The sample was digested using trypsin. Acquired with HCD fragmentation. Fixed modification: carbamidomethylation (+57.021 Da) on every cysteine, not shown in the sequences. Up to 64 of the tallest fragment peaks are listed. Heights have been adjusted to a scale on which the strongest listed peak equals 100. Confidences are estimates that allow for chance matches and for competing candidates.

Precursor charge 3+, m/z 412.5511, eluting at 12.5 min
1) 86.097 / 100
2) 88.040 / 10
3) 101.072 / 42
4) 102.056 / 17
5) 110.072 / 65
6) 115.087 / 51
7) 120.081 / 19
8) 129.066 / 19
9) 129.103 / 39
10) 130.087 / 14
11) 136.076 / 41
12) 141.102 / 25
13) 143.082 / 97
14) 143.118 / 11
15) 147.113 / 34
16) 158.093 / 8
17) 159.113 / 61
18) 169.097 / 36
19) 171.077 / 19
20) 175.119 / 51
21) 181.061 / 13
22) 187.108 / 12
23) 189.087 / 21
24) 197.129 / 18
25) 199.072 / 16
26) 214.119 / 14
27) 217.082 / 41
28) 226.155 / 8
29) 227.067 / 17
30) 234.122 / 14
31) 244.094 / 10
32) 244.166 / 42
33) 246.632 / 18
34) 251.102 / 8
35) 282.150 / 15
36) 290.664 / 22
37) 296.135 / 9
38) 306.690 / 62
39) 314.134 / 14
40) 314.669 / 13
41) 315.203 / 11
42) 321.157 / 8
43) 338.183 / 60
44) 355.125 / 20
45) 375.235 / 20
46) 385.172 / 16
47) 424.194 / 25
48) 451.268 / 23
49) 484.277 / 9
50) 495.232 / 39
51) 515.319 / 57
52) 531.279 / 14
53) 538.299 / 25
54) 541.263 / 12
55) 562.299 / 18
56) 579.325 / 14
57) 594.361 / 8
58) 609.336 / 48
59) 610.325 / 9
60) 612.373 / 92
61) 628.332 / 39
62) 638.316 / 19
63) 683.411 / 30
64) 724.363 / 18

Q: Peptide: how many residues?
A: 12 residues.

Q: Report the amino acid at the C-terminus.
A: K = lysine.

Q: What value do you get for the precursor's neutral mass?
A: The value is 1234.631 Da, the product of (m/z − 1.00728) and 3.

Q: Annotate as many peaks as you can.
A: 86.097 imm L/I; 110.072 imm H; 101.072 imm Q; 244.166 y2; 628.332 y6; 129.103 y1-H2O; 495.232 b5; 147.113 y1; 424.194 b4; 385.172 int. PTDA; 531.279 y5; 314.134 int. PTD; 130.087 y1-NH3; 314.669 y6++; 315.203 y3; 88.040 imm D; 610.325 y6-H2O; 296.135 b3; 226.155 y2-H2O

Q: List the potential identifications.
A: ASHQALPTDAPK - near certain
Probable co-eluting peptide: AAAPPASLK (2+), giving 143.082 b2; 214.119 b3; 515.319 y5; 612.373 y6; 683.411 y7